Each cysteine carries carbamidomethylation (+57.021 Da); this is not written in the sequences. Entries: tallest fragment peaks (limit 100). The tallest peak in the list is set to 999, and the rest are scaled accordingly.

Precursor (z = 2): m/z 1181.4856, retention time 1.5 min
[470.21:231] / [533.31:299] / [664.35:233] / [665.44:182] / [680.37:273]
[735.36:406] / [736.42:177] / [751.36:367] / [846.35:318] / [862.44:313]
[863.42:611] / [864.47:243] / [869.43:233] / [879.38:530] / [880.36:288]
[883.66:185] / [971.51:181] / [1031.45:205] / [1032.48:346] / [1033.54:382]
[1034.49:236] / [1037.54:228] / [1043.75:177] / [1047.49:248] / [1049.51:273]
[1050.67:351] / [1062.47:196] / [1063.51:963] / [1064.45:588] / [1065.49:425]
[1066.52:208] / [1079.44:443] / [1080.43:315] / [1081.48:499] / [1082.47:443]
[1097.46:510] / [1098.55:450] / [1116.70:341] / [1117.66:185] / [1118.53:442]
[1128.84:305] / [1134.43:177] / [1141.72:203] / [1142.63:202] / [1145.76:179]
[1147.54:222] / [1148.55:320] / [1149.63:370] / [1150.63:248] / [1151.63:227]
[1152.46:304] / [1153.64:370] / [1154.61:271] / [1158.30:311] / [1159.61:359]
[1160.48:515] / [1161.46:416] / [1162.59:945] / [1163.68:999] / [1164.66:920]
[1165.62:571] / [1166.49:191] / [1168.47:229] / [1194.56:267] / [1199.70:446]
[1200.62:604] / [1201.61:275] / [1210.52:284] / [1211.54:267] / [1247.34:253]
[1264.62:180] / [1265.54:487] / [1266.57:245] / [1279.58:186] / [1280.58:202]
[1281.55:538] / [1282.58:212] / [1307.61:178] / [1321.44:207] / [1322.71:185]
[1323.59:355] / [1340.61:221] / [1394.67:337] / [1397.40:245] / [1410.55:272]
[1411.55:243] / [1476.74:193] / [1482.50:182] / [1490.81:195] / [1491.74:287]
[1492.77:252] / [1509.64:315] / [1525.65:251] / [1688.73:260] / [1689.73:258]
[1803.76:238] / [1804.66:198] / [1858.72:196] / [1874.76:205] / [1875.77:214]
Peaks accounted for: 533.31 [y4], 680.37 [y5], 751.36 [y6], 879.38 [y7], 1097.46 [y8], 1210.52 [y9], 1410.55 [y11], 1525.65 [y12], 1688.73 [y13], 1803.76 [y14], 1874.76 [y15], 1152.46 [b10], 1265.54 [b11], 470.21 [b4-H2O], 1134.43 [b10-H2O], 880.36 [y7 iso1], 1098.55 [y8 iso1], 1211.54 [y9 iso1], 1266.57 [b11 iso1], 1411.55 [y11 iso1], 1689.73 [y13 iso1], 1804.66 [y14 iso1], 1875.77 [y15 iso1]
Best candidate: EMNIADYDAELW(diox)QAM(ox)EQEK (prob. 0.70); alternatively EM(ox)NIADYDAELW(diox)QAMEQEK (prob. 0.15)

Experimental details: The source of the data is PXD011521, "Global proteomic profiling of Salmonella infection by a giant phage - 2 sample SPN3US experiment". Protease used: trypsin. Instrument of acquisition: LTQ Orbitrap Velos. Fragment tolerance: 0.5 m/z.